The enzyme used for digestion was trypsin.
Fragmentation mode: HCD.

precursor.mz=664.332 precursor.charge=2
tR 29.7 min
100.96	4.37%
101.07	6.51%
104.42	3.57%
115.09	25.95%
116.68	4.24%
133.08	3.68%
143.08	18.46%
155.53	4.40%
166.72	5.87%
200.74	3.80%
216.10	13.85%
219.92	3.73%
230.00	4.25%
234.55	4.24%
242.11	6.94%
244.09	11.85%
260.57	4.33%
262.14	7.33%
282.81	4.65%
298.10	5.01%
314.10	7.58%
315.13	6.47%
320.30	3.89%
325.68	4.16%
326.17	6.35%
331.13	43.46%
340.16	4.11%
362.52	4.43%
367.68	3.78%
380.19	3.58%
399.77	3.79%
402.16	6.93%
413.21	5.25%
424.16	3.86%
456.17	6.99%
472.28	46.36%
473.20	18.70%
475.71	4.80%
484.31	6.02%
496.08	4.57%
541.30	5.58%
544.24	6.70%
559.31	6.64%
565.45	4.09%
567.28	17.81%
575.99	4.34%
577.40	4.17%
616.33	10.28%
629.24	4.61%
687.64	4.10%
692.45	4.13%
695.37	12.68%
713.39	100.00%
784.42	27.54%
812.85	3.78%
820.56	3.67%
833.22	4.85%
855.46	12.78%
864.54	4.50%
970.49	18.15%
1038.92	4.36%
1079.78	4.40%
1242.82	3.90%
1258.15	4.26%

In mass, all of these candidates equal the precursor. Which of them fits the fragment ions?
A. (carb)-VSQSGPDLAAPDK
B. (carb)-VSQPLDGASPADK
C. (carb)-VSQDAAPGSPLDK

C
b and y ions with a match: 3 for A, 3 for B and 11 for C.

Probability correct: 0.99
Fragment annotation: 713.39 y7, 472.28 y4, 331.13 int SQD, 784.42 y8, 115.09 a1, 473.20 b4, 143.08 b1, 970.49 y10, 567.28 int PGSPLD, 216.10 int SQ, 855.46 y9, 695.37 y7-H2O, 244.09 int QD, 616.33 y6, 262.14 y2, 456.17 b4-NH3, 242.11 int PGS, 402.16 int SQDA, 544.24 b5, 559.31 y5, 101.07 immonium Q, 315.13 int QDA, 326.17 int PLD, 541.30 y5-H2O, 413.21 int SPLD, 340.16 b3-H2O